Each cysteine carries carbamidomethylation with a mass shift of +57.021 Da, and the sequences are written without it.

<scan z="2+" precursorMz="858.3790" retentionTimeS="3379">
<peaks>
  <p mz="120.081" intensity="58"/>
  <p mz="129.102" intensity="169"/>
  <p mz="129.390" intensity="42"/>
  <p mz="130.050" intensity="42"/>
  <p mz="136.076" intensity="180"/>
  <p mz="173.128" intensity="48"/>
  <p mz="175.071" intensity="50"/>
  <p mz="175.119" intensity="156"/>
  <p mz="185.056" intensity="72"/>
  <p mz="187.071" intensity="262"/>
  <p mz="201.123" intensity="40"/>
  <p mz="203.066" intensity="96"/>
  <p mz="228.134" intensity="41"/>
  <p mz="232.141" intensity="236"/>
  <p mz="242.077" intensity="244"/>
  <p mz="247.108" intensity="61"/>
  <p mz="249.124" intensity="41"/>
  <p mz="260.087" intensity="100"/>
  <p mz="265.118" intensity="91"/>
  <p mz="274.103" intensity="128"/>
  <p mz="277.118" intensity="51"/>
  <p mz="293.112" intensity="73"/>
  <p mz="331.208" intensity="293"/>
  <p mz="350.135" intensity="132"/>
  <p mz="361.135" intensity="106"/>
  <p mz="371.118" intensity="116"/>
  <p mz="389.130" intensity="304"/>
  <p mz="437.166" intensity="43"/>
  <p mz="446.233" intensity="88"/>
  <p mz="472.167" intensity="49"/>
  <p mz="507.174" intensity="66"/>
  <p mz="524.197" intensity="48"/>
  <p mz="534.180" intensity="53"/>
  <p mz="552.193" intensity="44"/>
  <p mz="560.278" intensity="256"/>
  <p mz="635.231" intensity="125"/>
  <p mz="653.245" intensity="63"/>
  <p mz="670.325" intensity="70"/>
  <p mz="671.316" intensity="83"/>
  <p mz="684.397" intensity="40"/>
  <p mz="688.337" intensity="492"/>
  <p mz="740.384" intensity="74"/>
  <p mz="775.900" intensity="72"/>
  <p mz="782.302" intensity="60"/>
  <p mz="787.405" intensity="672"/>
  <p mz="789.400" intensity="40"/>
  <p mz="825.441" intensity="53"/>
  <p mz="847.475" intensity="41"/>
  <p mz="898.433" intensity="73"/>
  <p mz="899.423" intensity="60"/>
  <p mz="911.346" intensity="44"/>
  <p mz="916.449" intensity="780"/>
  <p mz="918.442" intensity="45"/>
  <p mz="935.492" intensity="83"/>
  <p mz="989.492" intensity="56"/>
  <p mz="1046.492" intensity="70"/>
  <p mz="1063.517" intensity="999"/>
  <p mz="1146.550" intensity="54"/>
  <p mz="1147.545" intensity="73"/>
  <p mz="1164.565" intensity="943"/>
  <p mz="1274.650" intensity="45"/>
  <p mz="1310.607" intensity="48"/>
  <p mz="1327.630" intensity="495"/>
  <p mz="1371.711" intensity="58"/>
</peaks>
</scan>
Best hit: DSGEYTFEVQNDVGR
ID confidence: 99%
Chemical formula: C72H106N20O29
Theoretical neutral mass: 1714.7435 Da
Mass error: -0.0 ppm
Matched intensity: 89%
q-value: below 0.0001
Protein: Titin (Ttn, A2ASS6)
Protein positions: 5533-5547
Organism: Mus musculus
Order not shown by the fragments: D1-S2
Ion assignments:
- 120.081: imm(F)
- 136.076: imm(Y)
- 175.071: a2
- 175.119: y1
- 185.056: b2-18
- 187.071: int. GE
- 203.066: b2
- 228.134: int. VQ
- 232.141: y2
- 242.077: b3-18
- 247.108: int. YT-18
- 249.124: int. TF
- 260.087: b3
- 265.118: int. YT
- 274.103: int. SGE
- 277.118: int. FE
- 293.112: int. EY
- 331.208: y3
- 350.135: int. GEY
- 361.135: a4
- 371.118: b4-18
- 389.130: b4
- 437.166: int. SGEY
- 446.233: y4
- 524.197: a5
- 534.180: b5-18
- 552.193: b5
- 560.278: y5
- 635.231: b6-18
- 653.245: b6
- 670.325: y6-18
- 671.316: y6-17
- 688.337: y6
- 782.302: b7-18
- 787.405: y7
- 898.433: y8-18
- 899.423: y8-17
- 911.346: b8-18
- 916.449: y8
- 1046.492: y9-17
- 1063.517: y9
- 1146.550: y10-18
- 1147.545: y10-17
- 1164.565: y10
- 1310.607: y11-17
- 1327.630: y11

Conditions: Species of origin: Mus musculus. The proteins were cleaved with trypsin. Instrument = Q Exactive HF; fragmentation = HCD.